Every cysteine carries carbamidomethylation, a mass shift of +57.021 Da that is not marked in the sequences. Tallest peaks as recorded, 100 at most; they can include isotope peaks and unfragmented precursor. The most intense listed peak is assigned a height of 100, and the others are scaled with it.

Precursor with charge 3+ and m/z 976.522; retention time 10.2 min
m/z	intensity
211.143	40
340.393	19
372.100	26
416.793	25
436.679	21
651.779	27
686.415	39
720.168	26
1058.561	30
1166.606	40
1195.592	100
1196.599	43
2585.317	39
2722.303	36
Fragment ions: 686.415 y6, 1166.606 y10, 1058.561 b8, 1195.592 b9 +H, 211.143 PL internal, 1196.599 b9 13C
Proposed sequence: LLWDRYPNHPLLLETSYEPLSNKK at M+1
Est. probability: 60%
Other candidates: none

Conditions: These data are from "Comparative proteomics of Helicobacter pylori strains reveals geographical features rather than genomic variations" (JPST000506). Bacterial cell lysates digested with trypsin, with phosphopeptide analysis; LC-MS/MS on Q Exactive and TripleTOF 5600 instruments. Digestion was done with trypsin.